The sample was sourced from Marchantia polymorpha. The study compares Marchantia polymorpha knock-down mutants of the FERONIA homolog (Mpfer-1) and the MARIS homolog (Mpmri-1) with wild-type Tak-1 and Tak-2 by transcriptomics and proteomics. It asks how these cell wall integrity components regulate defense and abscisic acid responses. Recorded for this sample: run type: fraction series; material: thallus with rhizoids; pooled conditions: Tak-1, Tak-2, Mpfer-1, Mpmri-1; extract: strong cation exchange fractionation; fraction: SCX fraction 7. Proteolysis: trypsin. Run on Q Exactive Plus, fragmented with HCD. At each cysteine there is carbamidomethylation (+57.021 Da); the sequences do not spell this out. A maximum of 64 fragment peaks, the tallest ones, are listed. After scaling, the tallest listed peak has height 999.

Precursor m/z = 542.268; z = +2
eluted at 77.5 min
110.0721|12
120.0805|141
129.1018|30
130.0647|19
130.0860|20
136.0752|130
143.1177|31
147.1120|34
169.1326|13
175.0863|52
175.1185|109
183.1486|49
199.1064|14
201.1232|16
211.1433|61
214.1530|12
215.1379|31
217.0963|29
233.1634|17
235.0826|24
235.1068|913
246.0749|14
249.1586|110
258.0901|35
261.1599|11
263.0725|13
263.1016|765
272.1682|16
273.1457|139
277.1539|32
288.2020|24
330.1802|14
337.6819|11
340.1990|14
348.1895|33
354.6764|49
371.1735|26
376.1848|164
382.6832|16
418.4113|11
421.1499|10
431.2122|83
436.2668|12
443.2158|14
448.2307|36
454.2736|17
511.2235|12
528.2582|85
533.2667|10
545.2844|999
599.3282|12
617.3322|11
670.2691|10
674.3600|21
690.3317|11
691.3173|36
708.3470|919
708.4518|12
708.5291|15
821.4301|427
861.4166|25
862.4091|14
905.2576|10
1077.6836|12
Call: DFIYPCLR
How sure: 99%
Other contenders: none found
Modified residues: only the fixed ones
Calculated mass: 1082.5219 Da
Explained intensity: 86%
Cleavages seen: 6 of 7
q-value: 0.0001
Observed mass: 1082.521 Da
Order not fixed by the main ion series: D1-F2
Annotated peaks: {"175.1185": "y1 +R", "288.2020": "y2 +L", "448.2307": "y3 +C", "545.2844": "y4 +P", "273.1457": "y4(2+)", "708.3470": "y5 +Y", "354.6764": "y5(2+)", "821.4301": "y6 +I", "263.1016": "b2 +DF", "376.1848": "b3 +I", "528.2582": "y4-NH3", "691.3173": "y5-NH3", "235.1068": "a2", "348.1895": "a3", "233.1634": "internal FI-CO", "249.1586": "internal IY-CO", "258.0901": "internal PC", "261.1599": "internal FI", "277.1539": "internal IY", "371.1735": "internal PCL", "421.1499": "internal YPC", "120.0805": "imm(F)", "136.0752": "imm(Y)"}